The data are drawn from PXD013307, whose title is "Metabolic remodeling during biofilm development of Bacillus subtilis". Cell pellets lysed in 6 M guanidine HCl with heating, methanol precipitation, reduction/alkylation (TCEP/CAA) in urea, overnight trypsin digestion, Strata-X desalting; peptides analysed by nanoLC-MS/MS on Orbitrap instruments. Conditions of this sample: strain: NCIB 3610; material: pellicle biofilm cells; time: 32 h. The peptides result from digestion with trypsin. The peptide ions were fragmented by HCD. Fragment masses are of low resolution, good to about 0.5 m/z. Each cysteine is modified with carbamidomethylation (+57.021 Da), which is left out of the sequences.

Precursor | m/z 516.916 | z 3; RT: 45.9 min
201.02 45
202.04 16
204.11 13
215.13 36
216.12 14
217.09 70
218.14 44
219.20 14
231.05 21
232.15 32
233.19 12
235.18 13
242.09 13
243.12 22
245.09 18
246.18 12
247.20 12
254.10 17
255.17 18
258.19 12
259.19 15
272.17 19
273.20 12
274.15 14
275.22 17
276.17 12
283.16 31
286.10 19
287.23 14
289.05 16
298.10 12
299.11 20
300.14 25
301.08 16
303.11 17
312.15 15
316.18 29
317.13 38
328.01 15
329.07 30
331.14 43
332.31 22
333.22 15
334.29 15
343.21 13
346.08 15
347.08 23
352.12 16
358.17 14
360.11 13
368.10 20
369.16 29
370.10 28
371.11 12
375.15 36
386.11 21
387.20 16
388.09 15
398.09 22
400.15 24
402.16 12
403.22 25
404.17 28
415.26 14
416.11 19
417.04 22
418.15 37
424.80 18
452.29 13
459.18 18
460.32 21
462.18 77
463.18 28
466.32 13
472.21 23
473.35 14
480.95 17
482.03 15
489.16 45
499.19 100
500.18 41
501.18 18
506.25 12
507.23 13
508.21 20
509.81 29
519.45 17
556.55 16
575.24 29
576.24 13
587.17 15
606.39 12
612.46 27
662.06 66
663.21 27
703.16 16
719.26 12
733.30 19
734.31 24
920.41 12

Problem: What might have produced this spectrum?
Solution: DTNQDELASLMVGR
Posterior probability: 0.98

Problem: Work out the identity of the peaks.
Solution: y2 = 232.15; y4 = 462.18; y5 = 575.24; y6 = 662.06; y7 = 733.30; b2 = 217.09; b4 = 459.18; b6 = 703.16; a3 = 303.11; y3 or b3 = 331.14; y4 iso1 = 463.18; y5 iso1 = 576.24; y6 iso1 = 663.21

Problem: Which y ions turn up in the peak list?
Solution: y2, y4, y5, y6 and y7.

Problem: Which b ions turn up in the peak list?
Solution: b2, b4 and b6.